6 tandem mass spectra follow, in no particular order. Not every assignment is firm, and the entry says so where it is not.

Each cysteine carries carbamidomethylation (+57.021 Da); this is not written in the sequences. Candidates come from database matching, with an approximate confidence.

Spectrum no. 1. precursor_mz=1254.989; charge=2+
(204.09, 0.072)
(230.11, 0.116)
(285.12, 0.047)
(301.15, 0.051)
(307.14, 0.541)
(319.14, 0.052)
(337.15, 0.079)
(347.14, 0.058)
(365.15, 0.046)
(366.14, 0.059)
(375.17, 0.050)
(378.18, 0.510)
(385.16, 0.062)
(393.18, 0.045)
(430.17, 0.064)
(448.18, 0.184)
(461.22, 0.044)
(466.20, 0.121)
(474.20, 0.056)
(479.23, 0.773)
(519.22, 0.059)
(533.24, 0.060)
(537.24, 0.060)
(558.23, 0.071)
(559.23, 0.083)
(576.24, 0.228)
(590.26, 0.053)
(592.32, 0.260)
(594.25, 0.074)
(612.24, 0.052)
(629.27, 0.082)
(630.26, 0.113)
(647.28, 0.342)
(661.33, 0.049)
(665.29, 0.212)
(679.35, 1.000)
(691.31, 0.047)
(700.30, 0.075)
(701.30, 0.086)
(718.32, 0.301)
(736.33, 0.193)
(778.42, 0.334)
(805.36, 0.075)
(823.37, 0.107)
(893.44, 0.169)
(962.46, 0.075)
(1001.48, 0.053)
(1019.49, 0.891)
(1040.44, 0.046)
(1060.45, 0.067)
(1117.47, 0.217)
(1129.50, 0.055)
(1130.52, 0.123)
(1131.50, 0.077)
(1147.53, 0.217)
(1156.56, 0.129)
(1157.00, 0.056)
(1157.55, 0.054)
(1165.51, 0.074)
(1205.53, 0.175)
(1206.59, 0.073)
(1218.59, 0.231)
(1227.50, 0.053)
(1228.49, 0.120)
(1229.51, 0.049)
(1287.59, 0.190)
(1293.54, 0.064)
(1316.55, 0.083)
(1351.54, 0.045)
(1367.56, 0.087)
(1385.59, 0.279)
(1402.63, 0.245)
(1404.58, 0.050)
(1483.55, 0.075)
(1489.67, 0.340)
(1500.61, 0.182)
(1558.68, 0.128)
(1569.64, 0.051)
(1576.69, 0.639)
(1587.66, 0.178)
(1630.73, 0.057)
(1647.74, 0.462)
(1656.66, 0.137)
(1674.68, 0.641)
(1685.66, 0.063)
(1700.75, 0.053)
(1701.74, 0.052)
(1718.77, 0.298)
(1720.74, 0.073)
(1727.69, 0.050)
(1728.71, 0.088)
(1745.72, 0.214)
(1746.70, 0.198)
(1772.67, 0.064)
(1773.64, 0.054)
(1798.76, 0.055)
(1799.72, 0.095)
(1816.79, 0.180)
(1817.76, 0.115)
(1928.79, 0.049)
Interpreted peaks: {"y2": 307.14, "y3": 378.18, "y4": 479.23, "y5": 592.32, "y6": 679.35, "y7": 778.42, "y8": 893.44, "y9": 1060.45, "y10": 1117.47, "y12": 1316.55, "y13": 1483.55, "y16": 1772.67, "b4": 365.15, "b5": 466.20, "b6": 594.25, "b7": 665.29, "b8": 736.33, "b9": 823.37, "y4-H2O": 461.22, "y6-H2O": 661.33, "y9-H3PO4": 962.46, "y10-H3PO4": 1019.49, "y11-H3PO4": 1147.53, "y11-H2O": 1227.50, "y11-NH3": 1228.49, "y12-H3PO4": 1218.59, "y13-H3PO4": 1385.59, "y14-H3PO4": 1500.61, "y15-H3PO4": 1587.66, "y16-H3PO4": 1674.68, "y17-H3PO4": 1745.72, "b4-H2O": 347.14, "b5-H2O": 448.18, "b6-H2O": 576.24, "b7-H2O": 647.28, "b8-H2O": 718.32, "b9-H2O": 805.36, "b14-H3PO4": 1293.54, "a4": 337.15, "internal-TQ": 230.11, "internal-TQA": 301.15, "internal-YTQ-H2O": 375.17, "internal-YTQ": 393.18}
Peptide: GGSYTQAASSDS[Phospho]AQGS[Phospho]DVSLTACK selected as M+1
Estimated confidence: 95%
Alternative assignments: GGSYTQAASS[Phospho]DSAQGS[Phospho]DVSLTACK selected as M+1 (confidence 5%)
Positional isomers that this scan does not fully resolve.
Bond coverage: 17 of 23; Taxon: Homo sapiens

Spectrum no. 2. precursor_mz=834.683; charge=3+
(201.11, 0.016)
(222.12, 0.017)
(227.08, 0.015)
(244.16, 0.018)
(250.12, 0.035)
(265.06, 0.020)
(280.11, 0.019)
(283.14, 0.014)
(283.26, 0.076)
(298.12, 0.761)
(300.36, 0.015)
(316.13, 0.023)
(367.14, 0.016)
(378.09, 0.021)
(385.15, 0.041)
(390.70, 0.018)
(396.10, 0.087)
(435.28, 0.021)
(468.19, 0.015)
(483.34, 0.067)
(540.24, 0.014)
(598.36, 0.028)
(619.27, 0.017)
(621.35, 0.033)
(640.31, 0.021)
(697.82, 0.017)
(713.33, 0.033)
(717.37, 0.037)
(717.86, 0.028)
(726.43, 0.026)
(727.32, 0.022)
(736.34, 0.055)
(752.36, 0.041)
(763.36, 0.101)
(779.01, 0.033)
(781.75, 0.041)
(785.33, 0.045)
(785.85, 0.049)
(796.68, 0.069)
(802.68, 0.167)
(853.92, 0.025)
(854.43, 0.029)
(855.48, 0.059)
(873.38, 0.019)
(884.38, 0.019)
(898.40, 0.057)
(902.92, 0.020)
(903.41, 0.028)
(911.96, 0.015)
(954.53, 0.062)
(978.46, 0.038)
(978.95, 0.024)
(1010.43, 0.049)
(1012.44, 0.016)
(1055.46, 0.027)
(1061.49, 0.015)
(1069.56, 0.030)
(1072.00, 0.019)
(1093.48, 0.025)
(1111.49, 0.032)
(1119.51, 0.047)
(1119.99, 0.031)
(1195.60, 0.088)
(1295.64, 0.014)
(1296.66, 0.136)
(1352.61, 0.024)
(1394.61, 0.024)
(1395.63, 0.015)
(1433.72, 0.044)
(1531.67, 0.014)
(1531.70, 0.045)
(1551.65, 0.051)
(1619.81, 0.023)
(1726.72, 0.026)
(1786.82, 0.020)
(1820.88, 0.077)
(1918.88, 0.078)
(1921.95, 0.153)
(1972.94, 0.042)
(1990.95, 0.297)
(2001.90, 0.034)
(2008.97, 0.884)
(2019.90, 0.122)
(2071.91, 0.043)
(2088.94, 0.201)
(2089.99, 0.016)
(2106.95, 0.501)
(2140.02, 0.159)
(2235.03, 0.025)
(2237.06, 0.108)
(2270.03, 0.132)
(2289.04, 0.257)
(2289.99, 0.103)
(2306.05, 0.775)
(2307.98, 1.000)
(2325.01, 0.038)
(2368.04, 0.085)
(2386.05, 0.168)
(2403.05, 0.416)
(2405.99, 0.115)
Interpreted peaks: {"y2": 283.26, "y4": 483.34, "y5": 598.36, "y6": 726.43, "y7": 855.48, "y8": 954.53, "y9": 1069.56, "y12": 1394.61, "y12 2+": 697.82, "y13": 1531.70, "y16 2+": 902.92, "y17": 1918.88, "y18": 2019.90, "y19": 2106.95, "y20 2+": 1119.51, "y21 3+": 779.01, "b2": 265.06, "b3": 396.10, "y11-H3PO4": 1195.60, "y12-H3PO4": 1296.66, "y13-H3PO4": 1433.72, "y13-H3PO4 2+": 717.37, "y15-H3PO4": 1619.81, "y16-H2O": 1786.82, "y16-H3PO4 2+": 853.92, "y17-H3PO4": 1820.88, "y18-H3PO4": 1921.95, "y18-H2O": 2001.90, "y19-H3PO4": 2008.97, "y19-H2O": 2088.94, "y20-H3PO4": 2140.02, "y21-H3PO4": 2237.06, "b3-H3PO4": 298.12, "b3-H2O": 378.09, "b4-H3PO4": 385.15, "b9-H3PO4": 873.38, "b10-H3PO4": 1010.43, "b11-H3PO4": 1111.49, "internal-PMS": 316.13, "y16-H3PO4 2+ 13C": 854.43}
Peptide: S[Phospho]PMSTNSSVHTGS[Phospho]DVEQDAEK[Label:2H(4)]K[Label:2H(4)]
Estimated confidence: 95%
Alternative assignments: none close
Bond coverage: 15 of 21; Taxon: Homo sapiens

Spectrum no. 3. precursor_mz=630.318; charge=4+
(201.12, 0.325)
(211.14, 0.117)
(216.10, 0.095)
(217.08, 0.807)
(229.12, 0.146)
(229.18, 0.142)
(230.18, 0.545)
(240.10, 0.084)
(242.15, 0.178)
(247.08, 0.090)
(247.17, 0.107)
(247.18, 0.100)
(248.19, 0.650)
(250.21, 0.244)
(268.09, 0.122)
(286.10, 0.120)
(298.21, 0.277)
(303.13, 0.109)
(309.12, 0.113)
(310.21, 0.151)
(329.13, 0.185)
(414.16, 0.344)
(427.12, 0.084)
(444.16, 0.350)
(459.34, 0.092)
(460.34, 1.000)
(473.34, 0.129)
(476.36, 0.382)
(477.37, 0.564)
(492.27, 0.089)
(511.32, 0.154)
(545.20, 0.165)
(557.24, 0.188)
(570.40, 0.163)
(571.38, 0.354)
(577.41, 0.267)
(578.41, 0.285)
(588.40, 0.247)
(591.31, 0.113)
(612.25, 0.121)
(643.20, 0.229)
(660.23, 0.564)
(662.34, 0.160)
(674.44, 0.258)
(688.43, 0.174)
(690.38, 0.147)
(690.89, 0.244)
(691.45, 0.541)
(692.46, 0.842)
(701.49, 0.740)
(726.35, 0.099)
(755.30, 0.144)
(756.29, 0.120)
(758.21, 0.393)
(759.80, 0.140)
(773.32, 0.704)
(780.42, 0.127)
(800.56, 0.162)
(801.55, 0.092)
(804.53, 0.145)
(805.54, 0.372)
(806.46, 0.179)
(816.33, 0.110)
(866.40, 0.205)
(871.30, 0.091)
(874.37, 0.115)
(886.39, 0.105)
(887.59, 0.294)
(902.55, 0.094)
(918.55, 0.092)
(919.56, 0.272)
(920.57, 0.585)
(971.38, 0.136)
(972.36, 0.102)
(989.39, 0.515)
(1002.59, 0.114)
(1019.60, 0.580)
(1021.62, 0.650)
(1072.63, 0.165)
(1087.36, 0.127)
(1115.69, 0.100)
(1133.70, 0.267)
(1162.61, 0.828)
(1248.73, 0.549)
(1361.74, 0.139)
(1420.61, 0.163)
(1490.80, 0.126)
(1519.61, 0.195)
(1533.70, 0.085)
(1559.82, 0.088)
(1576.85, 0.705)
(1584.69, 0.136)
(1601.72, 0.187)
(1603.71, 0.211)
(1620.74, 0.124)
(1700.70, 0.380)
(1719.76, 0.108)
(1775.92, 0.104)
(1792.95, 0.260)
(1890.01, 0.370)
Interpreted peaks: {"y2": 250.21, "y4": 460.34, "y5": 588.40, "y6": 701.49, "y7": 800.56, "y8": 887.59, "y10": 1115.69, "y15 2+": 806.46, "b2": 247.17, "b14 2+": 759.80, "y5-NH3": 571.38, "b6-H3PO4": 591.31, "b7-H3PO4": 662.34, "b14-H3PO4": 1420.61, "b15-H3PO4": 1533.70, "b16-H3PO4": 1620.74, "b16-H2O": 1700.70}
Peptide: NK[Label:2H(4)]S[Phospho]TSSAM[Oxidation]SGSHQDLSVIQPIVK[Label:2H(4)]
Estimated confidence: 40%
Alternative assignments: NK[Label:2H(4)]STSS[Phospho]AM[Oxidation]SGSHQDLSVIQPIVK[Label:2H(4)] (confidence 20%); NK[Label:2H(4)]STS[Phospho]SAM[Oxidation]SGSHQDLSVIQPIVK[Label:2H(4)] (confidence 20%); NK[Label:2H(4)]ST[Phospho]SSAM[Oxidation]SGSHQDLSVIQPIVK[Label:2H(4)] (confidence 15%)
Positional isomers that this scan does not fully resolve.
Taxon: Homo sapiens

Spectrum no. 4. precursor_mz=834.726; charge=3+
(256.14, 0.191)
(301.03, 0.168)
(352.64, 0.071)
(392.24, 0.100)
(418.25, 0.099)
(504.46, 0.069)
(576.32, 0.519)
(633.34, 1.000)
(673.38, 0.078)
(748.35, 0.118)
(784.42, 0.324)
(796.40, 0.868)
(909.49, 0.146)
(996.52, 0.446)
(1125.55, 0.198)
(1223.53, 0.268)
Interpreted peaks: {"y4": 392.24, "y6": 576.32, "y7": 633.34, "y8": 796.40, "y9": 909.49, "y10": 996.52, "b4": 418.25, "b10": 1223.53, "b7-H3PO4": 784.42, "b10-H3PO4": 1125.55, "b13-H3PO4 2+": 748.35}
Peptide: ASPR[Label:13C(6)]PWT[Phospho]PEDPWSLYGPSPGGR[Label:13C(6)]
Estimated confidence: 80%
Alternative assignments: AS[Phospho]PR[Label:13C(6)]PWTPEDPWSLYGPSPGGR[Label:13C(6)] (confidence 10%)
Positional isomers that this scan does not fully resolve.
Taxon: Homo sapiens

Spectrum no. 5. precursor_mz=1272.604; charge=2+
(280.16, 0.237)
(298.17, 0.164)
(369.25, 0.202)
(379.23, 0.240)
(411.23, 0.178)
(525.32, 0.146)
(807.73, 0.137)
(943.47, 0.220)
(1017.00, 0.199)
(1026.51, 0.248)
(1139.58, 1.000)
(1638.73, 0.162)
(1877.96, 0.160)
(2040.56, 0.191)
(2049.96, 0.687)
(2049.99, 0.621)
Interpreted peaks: {"y3": 411.23, "y8": 943.47, "y10": 1139.58, "b3": 298.17, "y19-H3PO4": 2049.99, "b3-H2O": 280.16, "b4-H2O": 379.23}
Peptide: LPSVPTVDSVS[Phospho]QDPVSNMSITER[Label:13C(6)]
Estimated confidence: 30%
Alternative assignments: LPSVPTVDS[Phospho]VSQDPVSNMSITER[Label:13C(6)] (confidence 25%); LPSVPT[Phospho]VDSVSQDPVSNMSITER[Label:13C(6)] (confidence 5%)
Positional isomers that this scan does not fully resolve.

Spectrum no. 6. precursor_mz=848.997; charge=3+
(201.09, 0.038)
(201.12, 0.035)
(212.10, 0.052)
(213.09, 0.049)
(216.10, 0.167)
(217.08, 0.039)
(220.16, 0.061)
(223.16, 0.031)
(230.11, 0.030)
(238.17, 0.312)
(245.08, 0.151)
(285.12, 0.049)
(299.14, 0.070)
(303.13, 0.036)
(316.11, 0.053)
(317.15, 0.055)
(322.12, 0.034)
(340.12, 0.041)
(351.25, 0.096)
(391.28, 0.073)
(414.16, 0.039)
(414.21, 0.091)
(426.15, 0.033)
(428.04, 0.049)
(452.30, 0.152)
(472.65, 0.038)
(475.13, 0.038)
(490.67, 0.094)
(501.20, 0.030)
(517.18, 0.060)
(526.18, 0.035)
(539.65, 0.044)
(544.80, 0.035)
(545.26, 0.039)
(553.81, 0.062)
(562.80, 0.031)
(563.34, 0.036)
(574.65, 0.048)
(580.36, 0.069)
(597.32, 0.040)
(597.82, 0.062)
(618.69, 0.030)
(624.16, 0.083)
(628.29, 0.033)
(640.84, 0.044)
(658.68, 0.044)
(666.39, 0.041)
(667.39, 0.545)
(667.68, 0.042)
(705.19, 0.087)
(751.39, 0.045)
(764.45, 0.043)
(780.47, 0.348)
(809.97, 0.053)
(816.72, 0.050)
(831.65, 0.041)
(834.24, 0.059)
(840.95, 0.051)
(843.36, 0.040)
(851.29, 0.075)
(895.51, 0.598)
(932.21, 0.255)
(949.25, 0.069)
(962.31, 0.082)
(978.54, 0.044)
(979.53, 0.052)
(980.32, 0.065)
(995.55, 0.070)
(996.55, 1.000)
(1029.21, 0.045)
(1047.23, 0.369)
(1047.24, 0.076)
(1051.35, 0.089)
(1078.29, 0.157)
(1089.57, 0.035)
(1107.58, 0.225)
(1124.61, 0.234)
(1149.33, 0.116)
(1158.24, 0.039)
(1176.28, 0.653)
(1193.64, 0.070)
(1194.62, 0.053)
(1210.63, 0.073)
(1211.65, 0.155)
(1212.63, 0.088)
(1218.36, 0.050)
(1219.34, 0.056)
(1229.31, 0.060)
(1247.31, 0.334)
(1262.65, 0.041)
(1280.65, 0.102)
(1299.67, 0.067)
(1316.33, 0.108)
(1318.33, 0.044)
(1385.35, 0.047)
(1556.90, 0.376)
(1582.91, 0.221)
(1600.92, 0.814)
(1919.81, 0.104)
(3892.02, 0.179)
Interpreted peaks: {"y2": 238.17, "y3": 351.25, "y4": 452.30, "y5": 580.36, "y6": 667.39, "y7": 780.47, "y8": 895.51, "y9": 996.55, "y10": 1124.61, "y10 2+": 562.80, "y11": 1211.65, "b3": 340.12, "b7": 932.21, "b8": 1047.23, "b9": 1176.28, "b10": 1247.31, "b10 2+": 624.16, "b11 2+": 667.68, "y2-H2O": 220.16, "y5-NH3": 563.34, "y9-H2O": 978.54, "y9-NH3": 979.53, "y10-NH3": 1107.58, "y10-H2O 2+": 553.81, "y11-H2O": 1193.64, "y11-NH3": 1194.62, "y11-H2O 2+": 597.32, "y11-NH3 2+": 597.82, "y12-H2O": 1280.65, "y12-H2O 2+": 640.84, "b3-H2O": 322.12, "b6-H3PO4": 705.19, "b7-H3PO4": 834.24, "b8-H3PO4": 949.25, "b8-H2O": 1029.21, "b8-H3PO4 2+": 475.13, "b9-H3PO4": 1078.29, "b9-H3PO4 2+": 539.65, "b10-H3PO4": 1149.33, "b10-H2O": 1229.31, "b11-H2O": 1316.33, "b11-H3PO4 2+": 618.69, "b11-H2O 2+": 658.68, "internal-EA": 201.09, "internal-LS": 201.12, "internal-QT-H2O": 212.10, "internal-SQ": 216.10, "internal-TD": 217.08, "internal-QT": 230.11, "internal-ED": 245.08, "internal-SSQ-H2O": 285.12, "internal-SQT-H2O": 299.14, "internal-SSQ": 303.13, "internal-DEA": 316.11, "internal-SQT": 317.15}
Peptide: DSHS[Phospho]S[Phospho]EEDEASSQTDLSQTISK[Label:2H(4)]
Estimated confidence: 90%
Alternative assignments: none close
Bond coverage: 15 of 21; Taxon: Homo sapiens

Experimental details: Sampled organism(s): Homo sapiens. The sample was digested using trypsin. MS instrument: Q Exactive HF-X. Multiply charged fragments may be listed at their singly charged m/z, since the data were charge-deconvoluted.